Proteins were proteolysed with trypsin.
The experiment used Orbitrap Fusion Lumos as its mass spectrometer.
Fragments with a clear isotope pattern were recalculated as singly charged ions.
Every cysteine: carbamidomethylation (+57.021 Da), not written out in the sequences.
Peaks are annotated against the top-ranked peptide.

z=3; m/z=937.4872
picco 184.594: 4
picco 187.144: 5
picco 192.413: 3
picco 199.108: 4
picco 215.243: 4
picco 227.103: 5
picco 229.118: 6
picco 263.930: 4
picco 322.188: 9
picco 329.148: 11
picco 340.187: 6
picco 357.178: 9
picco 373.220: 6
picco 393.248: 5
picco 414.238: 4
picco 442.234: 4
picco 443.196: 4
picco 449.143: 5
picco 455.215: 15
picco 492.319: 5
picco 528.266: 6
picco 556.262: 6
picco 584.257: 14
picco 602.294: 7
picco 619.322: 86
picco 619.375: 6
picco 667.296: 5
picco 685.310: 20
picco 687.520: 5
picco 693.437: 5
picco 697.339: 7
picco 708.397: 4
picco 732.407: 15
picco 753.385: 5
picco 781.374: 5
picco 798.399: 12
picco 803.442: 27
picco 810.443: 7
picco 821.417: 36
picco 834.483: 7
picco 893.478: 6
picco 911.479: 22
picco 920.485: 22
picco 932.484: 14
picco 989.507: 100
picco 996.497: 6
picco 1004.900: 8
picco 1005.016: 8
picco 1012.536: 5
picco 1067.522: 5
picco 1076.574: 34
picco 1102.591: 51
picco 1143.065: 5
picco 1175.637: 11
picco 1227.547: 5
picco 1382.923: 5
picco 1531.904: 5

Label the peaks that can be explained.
{"internal-TP": 199.108, "internal-PE": 227.103, "internal-DI": 229.118, "y2": 322.188, "b3": 329.148, "internal-PEL": 340.187, "internal-INE": 357.178, "a4": 414.238, "b4": 442.234, "internal-PELD": 455.215, "internal-PELDE": 584.257, "y5-NH3": 602.294, "y5": 619.322, "b6-H2O": 667.296, "b6": 685.310, "internal-PELDEI": 697.339, "y6": 732.407, "b7-NH3": 781.374, "b7": 798.399, "y7": 803.442, "b8-H2O": 893.478, "b8": 911.479, "y8": 932.484, "y9": 989.507, "b9": 1012.536, "y10": 1102.591}

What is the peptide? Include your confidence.
VNDINEIITPELDEILGEAIPAEFR [confident]